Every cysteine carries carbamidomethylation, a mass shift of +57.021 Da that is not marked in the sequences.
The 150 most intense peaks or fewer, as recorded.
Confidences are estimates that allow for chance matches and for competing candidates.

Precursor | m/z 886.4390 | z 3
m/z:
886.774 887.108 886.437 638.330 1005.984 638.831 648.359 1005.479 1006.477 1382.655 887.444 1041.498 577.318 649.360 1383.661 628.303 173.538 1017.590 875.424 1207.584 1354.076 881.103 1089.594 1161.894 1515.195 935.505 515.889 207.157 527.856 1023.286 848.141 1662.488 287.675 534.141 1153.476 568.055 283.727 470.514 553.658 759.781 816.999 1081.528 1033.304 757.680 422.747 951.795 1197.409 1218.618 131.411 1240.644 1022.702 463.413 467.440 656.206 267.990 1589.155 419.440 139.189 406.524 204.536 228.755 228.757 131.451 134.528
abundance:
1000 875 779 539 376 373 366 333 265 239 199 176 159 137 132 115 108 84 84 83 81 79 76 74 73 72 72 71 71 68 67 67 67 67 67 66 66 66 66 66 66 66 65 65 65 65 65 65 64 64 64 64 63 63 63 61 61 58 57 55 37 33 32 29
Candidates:
1) SRDELVAIYGYDIRNEDAPPHAR (uncertain)
Assigned peaks: 577.318 is y(5), 648.359 is y(6), 638.330 is y(11)^2, 1207.584 is y(21)^2, 1382.655 is b(12), 1005.479 is b(17)^2, 886.437 is parent^3, 638.831 is y(11)^2 iso1, 649.360 is y(6) iso1, 886.774 is parent^3 iso1, 887.108 is parent^3 iso2, 887.444 is parent^3 iso3, 1005.984 is b(17)^2 iso1, 1006.477 is b(17)^2 iso2, 1383.661 is b(12) iso1

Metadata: Proteins were proteolysed with trypsin. The experiment used Orbitrap Fusion as its mass spectrometer.